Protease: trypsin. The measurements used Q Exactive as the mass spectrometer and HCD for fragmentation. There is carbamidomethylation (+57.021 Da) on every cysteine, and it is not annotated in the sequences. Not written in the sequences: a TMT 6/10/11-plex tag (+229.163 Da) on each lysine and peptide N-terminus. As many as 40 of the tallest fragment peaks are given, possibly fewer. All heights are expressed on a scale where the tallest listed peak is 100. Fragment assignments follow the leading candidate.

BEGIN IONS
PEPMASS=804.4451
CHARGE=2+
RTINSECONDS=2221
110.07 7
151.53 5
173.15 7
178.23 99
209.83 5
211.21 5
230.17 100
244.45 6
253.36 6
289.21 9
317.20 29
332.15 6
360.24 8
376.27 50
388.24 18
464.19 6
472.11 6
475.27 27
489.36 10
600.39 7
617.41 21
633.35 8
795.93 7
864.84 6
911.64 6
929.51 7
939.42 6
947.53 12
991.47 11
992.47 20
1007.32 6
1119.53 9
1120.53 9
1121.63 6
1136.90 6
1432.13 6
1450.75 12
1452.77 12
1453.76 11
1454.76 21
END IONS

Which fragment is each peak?
ion	m/z
intact tag	230.17
a1	289.21
b1	317.20
a2	360.24
y1	376.27
b2	388.24
b3	475.27
y2	489.36
y3-NH3	600.39
y3	617.41
precursor-NH3++	795.93
y7	947.53
b8	991.47
b9	1119.53
b9 iso1	1120.53

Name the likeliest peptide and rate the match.
SASWGSADQLK
Probability: 99%